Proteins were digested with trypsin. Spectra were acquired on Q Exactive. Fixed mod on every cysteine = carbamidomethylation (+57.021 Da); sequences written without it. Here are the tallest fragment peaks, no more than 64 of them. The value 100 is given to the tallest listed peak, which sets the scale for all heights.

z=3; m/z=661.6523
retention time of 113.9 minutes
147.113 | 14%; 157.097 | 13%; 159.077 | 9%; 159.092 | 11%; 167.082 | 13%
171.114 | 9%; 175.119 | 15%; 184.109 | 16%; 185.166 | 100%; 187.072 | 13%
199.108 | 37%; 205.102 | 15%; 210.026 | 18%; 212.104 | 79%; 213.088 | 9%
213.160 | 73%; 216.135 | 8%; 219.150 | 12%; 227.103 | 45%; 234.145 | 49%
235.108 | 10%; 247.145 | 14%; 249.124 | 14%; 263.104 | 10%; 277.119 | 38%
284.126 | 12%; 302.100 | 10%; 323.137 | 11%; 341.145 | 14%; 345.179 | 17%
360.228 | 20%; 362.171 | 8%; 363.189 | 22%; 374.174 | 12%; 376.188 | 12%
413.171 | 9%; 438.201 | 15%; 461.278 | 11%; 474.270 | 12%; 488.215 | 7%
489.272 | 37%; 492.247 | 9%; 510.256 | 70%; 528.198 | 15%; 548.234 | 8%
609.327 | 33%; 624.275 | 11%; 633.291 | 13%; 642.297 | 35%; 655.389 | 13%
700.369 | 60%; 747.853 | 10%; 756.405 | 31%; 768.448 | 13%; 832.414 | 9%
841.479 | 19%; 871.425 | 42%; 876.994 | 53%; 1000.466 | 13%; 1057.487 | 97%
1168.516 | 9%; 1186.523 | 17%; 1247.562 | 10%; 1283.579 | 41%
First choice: IVFEPNPEGEDFVFESK
Est. probability: 0.50
Next best: LVFEPNPEGEDFVFESK (0.50)
I/L variants: identical fragment masses.
Explained peaks (first sequence): 147.113 y1; 159.077 int(EG-CO); 184.109 int(PN-CO); 185.166 a2; 187.072 int(EG); 199.108 int(EP-CO); 212.104 int(PN); 213.160 b2; 216.135 y2-H2O; 219.150 int(VF-CO); 227.103 int(EP); 234.145 y2; 235.108 int(DF-CO); 247.145 int(VF); 249.124 int(FE-CO); 263.104 int(DF); 277.119 int(FE); 284.126 int(PEG); 302.100 int(GED); 323.137 int(EPN-H2O); 341.145 int(EPN); 345.179 y3-H2O; 360.228 b3; 362.171 int(DFV); 363.189 y3; 374.174 int(FEP); 376.188 int(VFE); 413.171 int(PEGE); 438.201 int(EPNP); 461.278 a4; 488.215 int(FEPN); 489.272 b4; 492.247 y4-H2O; 510.256 y4; 528.198 int(PEGED); 609.327 y5; 633.291 y11-H2O(2+); 642.297 y11(2+); 700.369 b6; 747.853 y13(2+); 756.405 y6; 871.425 y7; 1000.466 y8; 1057.487 y9; 1168.516 y10-H2O; 1186.523 y10; 1283.579 y11